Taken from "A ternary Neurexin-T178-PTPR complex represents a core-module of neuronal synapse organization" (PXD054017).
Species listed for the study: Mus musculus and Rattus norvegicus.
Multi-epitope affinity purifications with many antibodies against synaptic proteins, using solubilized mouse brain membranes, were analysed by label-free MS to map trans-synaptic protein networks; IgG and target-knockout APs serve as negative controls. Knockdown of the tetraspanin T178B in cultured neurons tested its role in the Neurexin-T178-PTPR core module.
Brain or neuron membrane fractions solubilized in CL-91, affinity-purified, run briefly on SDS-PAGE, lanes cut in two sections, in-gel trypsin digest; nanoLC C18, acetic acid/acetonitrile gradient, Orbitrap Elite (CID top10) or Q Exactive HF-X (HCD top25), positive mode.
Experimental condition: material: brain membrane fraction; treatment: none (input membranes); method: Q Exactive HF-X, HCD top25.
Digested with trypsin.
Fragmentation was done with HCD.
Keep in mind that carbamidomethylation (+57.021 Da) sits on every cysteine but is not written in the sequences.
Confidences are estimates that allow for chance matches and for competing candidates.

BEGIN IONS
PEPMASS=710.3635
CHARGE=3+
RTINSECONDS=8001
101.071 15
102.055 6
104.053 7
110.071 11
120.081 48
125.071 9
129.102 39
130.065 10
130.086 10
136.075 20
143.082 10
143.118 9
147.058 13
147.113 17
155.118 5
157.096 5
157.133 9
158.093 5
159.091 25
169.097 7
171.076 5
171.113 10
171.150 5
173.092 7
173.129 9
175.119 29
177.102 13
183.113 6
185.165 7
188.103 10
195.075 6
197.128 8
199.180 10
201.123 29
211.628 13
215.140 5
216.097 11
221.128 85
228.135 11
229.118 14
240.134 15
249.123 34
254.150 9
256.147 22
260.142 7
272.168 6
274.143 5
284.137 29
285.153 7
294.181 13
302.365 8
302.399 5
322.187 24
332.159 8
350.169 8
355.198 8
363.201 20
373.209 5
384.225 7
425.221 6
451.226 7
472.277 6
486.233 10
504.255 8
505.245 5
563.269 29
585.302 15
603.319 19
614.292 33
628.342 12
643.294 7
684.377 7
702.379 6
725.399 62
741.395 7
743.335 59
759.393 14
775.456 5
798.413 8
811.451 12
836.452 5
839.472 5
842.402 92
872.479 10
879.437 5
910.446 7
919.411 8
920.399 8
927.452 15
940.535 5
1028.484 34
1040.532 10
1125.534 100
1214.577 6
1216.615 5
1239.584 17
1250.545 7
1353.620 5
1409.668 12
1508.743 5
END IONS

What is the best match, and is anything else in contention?
* TFTATVVGLNPWVEYEFR (confidence 99%)

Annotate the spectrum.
{"175.119": "y1", "322.187": "y2", "451.226": "y3", "614.292": "y4", "743.335": "y5", "842.402": "y6", "1028.484": "y7", "1125.534": "y8", "563.269": "y8^2", "1239.584": "y9", "1409.668": "y11", "1508.743": "y12", "249.123": "b2", "350.169": "b3", "158.093": "y1-NH3", "332.159": "b3-H2O", "603.319": "b6-H2O", "702.379": "b7-H2O", "759.393": "b8-H2O", "872.479": "b9-H2O", "221.128": "a2", "129.102": "VG-CO internal", "143.118": "GL-CO internal", "157.096": "VG internal", "171.113": "GL internal", "173.092": "TA internal", "173.129": "TV-CO internal", "183.113": "TV-H2O internal", "201.123": "TV internal", "228.135": "LN internal", "229.118": "VE internal", "256.147": "PW-CO internal", "274.143": "TAT internal", "284.137": "PW internal", "285.153": "GLN internal", "373.209": "TATV internal", "384.225": "VGLN internal", "102.055": "imm E", "120.081": "imm F", "136.075": "imm Y", "159.091": "imm W"}